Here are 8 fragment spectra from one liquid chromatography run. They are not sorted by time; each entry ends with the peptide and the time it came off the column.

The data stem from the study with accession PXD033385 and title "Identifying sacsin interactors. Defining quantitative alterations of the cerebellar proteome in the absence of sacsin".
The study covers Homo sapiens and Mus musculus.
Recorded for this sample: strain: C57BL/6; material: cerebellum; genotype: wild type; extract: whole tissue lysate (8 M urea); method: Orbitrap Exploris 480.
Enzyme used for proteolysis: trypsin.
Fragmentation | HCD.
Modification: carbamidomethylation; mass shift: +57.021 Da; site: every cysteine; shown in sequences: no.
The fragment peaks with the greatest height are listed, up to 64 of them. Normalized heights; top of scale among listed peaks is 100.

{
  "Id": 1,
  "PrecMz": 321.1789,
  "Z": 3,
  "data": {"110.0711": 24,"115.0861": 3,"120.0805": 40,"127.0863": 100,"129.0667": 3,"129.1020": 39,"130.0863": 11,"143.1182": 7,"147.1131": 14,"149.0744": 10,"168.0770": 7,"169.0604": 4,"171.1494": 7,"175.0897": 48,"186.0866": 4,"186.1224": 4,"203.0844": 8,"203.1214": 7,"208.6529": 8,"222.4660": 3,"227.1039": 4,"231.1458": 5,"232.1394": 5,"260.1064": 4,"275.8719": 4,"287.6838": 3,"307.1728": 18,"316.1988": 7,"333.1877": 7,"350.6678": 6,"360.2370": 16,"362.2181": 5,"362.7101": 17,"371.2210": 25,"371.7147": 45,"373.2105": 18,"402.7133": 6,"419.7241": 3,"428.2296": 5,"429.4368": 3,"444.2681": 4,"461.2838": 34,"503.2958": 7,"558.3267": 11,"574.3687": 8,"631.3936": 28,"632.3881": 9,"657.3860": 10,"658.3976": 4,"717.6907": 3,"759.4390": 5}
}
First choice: AMQGLTGRK - 99%
Assignments:
175.0897: a2
371.7147: y7-NH3^2
129.1020: y1-H2O
461.2838: y4
631.3936: y6
371.2210: y7-H2O^2
360.2370: y3
147.1131: y1
130.0863: y1-NH3
574.3687: y5
203.0844: b2
316.1988: y6^2
231.1458: y4^2
tR = 14.3 min

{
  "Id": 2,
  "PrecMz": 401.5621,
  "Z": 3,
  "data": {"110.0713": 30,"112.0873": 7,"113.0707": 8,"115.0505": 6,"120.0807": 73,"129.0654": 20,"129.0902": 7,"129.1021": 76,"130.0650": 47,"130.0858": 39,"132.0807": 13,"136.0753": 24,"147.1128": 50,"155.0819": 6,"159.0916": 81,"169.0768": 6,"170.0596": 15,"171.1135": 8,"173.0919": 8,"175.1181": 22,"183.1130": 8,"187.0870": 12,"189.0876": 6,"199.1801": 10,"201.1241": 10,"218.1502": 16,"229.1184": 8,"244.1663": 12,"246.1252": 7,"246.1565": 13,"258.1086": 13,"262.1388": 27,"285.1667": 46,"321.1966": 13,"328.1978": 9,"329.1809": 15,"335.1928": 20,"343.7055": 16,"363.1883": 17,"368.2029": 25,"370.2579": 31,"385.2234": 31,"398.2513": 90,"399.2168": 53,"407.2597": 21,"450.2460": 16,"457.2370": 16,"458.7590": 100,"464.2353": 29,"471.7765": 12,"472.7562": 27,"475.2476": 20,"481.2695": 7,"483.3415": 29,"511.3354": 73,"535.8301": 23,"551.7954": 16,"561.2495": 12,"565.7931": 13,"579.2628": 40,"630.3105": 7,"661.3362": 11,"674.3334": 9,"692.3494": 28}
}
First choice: RQLLLDTTDK - 99%
Assignments:
398.2513: b3
129.1021: y1-H2O
511.3354: b4
147.1128: y1
285.1667: b2
579.2628: y5
130.0858: y1-NH3
370.2579: a3
483.3415: a4
464.2353: y4
692.3494: y6
262.1388: y2
363.1883: y3
561.2495: y5-H2O
674.3334: y6-H2O
173.0919: y3-H2O^2
112.0873: imm(R-NH3)
tR = 26.5 min

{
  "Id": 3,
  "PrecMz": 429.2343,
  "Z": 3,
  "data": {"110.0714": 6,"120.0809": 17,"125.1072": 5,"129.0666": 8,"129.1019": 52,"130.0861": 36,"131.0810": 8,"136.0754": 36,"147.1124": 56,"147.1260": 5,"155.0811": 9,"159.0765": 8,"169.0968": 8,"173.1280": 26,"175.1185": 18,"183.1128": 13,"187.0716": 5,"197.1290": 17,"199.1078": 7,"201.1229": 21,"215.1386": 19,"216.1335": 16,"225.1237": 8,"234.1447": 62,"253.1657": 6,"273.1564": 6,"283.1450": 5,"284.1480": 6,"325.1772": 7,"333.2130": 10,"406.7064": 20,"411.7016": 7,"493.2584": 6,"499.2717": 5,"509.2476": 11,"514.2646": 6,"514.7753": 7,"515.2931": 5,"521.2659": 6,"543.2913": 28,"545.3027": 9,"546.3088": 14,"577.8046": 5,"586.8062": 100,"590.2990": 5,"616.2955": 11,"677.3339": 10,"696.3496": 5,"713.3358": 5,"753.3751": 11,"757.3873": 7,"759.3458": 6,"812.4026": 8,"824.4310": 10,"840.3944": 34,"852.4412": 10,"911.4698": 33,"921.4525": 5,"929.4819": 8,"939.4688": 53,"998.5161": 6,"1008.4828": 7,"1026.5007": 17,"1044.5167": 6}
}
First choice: ISGVNRYYVSK - 99%
Assignments:
586.8062: y10^2
234.1447: y2
147.1124: y1
129.1019: y1-H2O
136.0754: imm(Y)
130.0861: y1-NH3
911.4698: y7-H2O
543.2913: y9^2
173.1280: a2
201.1229: b2
216.1335: y2-H2O
183.1128: b2-H2O
333.2130: y3
929.4819: y7
514.7753: y8^2
577.8046: y10-H2O^2
tR = 23.3 min

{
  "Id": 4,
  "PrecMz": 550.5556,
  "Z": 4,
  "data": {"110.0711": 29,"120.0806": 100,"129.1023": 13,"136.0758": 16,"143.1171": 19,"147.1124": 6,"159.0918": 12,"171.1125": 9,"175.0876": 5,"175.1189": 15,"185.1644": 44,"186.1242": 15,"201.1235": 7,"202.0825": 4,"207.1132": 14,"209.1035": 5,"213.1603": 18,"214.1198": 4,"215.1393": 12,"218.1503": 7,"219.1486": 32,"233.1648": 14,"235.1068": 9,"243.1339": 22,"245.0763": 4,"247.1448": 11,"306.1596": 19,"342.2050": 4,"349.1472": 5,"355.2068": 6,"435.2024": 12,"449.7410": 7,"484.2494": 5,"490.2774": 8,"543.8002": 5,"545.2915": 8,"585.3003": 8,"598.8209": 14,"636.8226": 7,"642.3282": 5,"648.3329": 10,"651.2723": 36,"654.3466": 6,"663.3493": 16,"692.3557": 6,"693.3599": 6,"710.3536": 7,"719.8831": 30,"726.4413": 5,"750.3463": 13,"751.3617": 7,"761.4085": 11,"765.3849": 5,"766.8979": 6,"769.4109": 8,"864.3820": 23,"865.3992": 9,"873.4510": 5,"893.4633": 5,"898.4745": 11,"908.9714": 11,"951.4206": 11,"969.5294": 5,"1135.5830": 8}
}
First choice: VLGIANVLFHLEQVEHPQR - 99%
Assignments:
120.0806: imm(F)
185.1644: a2
110.0711: imm(H)
213.1603: b2
175.1189: y1
908.9714: y15^2
1135.5830: y9
636.8226: y10^2
710.3536: y11^2
766.8979: y12^2
765.3849: y6
873.4510: y14^2
893.4633: y7
tR = 72.3 min

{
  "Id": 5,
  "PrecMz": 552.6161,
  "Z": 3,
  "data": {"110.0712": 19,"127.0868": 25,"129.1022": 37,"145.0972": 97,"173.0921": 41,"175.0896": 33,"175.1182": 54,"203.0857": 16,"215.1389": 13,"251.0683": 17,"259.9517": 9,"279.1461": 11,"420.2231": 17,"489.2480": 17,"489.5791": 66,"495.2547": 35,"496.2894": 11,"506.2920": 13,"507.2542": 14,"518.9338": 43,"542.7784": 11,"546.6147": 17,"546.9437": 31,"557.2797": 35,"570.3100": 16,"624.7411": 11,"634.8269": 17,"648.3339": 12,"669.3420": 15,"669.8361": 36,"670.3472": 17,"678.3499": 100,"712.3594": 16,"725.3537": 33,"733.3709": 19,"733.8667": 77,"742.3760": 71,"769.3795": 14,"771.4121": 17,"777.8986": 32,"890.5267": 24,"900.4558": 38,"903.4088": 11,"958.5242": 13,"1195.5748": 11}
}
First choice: TAQSEETRVWHRR - 99%
Assignments:
678.3499: y10^2
145.0972: a2
733.8667: y11-NH3^2
742.3760: y11^2
175.1182: y1
518.9338: y12^3
173.0921: b2
669.8361: y10-NH3^2
495.2547: y11^3
777.8986: y12^2
546.9437: precursor-NH3^3
110.0712: imm(H)
733.3709: y11-H2O^2
634.8269: y9^2
546.6147: precursor-H2O^3
570.3100: y8^2
669.3420: y10-H2O^2
769.3795: y12-NH3^2
903.4088: b8
tR = 14.9 min

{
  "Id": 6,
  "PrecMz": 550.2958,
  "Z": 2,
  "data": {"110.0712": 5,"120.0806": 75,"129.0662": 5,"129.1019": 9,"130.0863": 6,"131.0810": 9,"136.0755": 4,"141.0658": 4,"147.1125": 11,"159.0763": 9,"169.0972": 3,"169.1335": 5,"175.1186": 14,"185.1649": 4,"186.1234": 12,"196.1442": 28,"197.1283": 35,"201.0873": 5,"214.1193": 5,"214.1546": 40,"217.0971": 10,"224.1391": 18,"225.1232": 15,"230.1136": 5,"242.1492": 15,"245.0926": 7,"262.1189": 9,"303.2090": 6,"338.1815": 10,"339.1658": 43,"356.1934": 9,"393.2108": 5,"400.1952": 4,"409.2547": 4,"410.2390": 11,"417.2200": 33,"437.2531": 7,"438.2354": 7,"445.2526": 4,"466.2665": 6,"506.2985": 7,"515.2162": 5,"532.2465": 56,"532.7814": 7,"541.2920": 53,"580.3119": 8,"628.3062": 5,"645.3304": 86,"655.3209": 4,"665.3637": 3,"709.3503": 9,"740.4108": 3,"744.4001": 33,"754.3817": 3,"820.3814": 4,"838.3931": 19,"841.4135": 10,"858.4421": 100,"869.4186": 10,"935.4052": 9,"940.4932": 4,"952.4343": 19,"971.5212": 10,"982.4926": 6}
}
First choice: QLNVIDNQR - 99%
Assignments:
858.4421: y7
645.3304: y5
532.2465: y4
541.2920: precursor-H2O^2
339.1658: b3-NH3
214.1546: a2
417.2200: y3
744.4001: y6
224.1391: b2-H2O
242.1492: b2
225.1232: b2-NH3
175.1186: y1
186.1234: internal-NV-CO
841.4135: y7-NH3
338.1815: b3-H2O
971.5212: y8
356.1934: b3
437.2531: b4-H2O
438.2354: b4-NH3
628.3062: y5-NH3
515.2162: y4-NH3
214.1193: internal-NV
400.1952: y3-NH3
665.3637: b6-H2O
tR = 24.9 min

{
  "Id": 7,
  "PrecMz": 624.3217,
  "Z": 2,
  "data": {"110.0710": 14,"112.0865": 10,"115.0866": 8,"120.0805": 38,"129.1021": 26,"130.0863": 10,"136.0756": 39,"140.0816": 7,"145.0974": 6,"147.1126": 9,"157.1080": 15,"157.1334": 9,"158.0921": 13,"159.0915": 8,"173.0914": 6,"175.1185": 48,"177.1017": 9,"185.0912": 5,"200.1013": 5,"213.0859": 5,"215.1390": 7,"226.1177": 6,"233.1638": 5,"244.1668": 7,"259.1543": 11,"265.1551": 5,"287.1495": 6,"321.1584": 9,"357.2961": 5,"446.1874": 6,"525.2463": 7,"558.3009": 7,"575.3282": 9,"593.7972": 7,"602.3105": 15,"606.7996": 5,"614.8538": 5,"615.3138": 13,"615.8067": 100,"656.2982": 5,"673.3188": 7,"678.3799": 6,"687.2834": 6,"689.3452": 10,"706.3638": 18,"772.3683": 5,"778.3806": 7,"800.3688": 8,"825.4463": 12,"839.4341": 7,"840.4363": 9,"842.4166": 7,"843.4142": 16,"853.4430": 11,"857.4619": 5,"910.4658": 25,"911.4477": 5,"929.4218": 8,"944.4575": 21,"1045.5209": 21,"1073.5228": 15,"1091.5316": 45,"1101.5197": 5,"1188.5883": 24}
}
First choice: RFTAVMFGYR - 99%
Assignments:
615.8067: precursor-NH3^2
175.1185: y1
1091.5316: y9
136.0756: imm(Y)
120.0805: imm(F)
910.4658: b8
1045.5209: a9
944.4575: y8
706.3638: b6
843.4142: y7
157.1080: y1-H2O
1073.5228: b9
615.3138: precursor-H2O^2
158.0921: y1-NH3
825.4463: a7
853.4430: b7
112.0865: imm(R-NH3)
689.3452: b6-NH3
575.3282: b5
321.1584: y2-NH3
673.3188: y5
525.2463: y4-NH3
558.3009: b5-NH3
173.0914: internal-TA
287.1495: b2-NH3
145.0974: internal-TA-CO
772.3683: y6
656.2982: y5-NH3
tR = 45.3 min

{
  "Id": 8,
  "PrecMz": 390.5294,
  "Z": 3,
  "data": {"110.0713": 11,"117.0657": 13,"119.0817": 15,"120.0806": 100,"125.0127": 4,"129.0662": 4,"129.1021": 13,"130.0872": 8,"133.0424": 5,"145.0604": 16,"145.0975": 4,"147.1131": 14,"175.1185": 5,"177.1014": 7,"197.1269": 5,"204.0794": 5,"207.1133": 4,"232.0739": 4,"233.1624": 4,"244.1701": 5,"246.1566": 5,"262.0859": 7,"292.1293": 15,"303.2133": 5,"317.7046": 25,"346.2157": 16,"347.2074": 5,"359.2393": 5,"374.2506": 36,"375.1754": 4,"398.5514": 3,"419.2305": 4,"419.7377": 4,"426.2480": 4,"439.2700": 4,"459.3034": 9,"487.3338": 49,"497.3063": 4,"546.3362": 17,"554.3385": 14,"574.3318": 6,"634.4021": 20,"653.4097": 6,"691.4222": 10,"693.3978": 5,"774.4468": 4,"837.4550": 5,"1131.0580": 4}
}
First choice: TCAGSFSGVRK - 99%
Assignments:
120.0806: imm(F)
546.3362: y5
147.1131: y1
129.1021: y1-H2O
459.3034: y4
130.0872: y1-NH3
262.0859: b2
837.4550: y8
133.0424: imm(C(cam))
693.3978: y6
303.2133: y2
347.2074: y6^2
419.2305: y8^2
Another precursor seems to contribute: SGFLARK (2+), giving b2 145.0604, b3 292.1293, y3 374.2506, y4 487.3338, y5 634.4021, y6 691.4222
tR = 16.1 min